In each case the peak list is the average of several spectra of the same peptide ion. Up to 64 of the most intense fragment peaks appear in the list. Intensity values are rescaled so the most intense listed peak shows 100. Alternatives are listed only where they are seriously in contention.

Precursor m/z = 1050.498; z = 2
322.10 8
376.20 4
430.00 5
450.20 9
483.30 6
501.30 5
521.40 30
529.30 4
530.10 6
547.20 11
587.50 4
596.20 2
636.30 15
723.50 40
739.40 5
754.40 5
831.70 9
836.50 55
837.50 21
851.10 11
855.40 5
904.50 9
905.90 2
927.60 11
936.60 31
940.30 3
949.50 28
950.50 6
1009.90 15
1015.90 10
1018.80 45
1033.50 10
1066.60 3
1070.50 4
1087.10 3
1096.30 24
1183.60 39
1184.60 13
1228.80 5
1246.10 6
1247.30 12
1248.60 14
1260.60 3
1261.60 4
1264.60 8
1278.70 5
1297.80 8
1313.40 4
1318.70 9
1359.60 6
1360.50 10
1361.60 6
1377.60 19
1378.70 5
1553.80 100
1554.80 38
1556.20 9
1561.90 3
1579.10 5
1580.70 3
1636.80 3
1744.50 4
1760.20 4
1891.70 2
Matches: {"VEGNM[Oxidation]PC[Carbamidomethyl]LSFILSDAQFR": "confident, 99%"}
Mods: oxidation on M5 and carbamidomethylation on C7
Chemical formula: C91H142N24O29S2
Source protein: Intermembrane lipid transfer protein vps1302 (vps1302, O42926)
Species: Schizosaccharomyces pombe
Order not fixed by the main ion series: V1-E2, G3-N4, P6-L8, S9-F10, F17-R18
Annotation:
| m/z | ion |
|---|---|
| 322.10 | y2 |
| 450.20 | y3 |
| 521.40 | y4 |
| 529.30 | b5-H2O |
| 530.10 | b5-NH3 |
| 547.20 | b5 |
| 636.30 | y5 |
| 723.50 | y6 |
| 836.50 | y7 |
| 837.50 | y7 isotope |
| 851.10 | y14++ |
| 927.60 | y16-H2O++ |
| 936.60 | y16++ |
| 949.50 | y8 |
| 950.50 | y8 isotope |
| 1183.60 | y10 |
| 1184.60 | y10 isotope |
| 1264.60 | b11 |
| 1278.70 | y11-H2O |
| 1359.60 | b12-H2O |
| 1360.50 | b12-NH3 |
| 1361.60 | b12-NH3 isotope |
| 1377.60 | b12 |
| 1378.70 | b12 isotope |
| 1553.80 | y13 |
| 1554.80 | y13 isotope |

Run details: Organism(s): Schizosaccharomyces pombe. Spectra were acquired by CID fragmentation. MS2 resolution: low (0.5 m/z tolerance).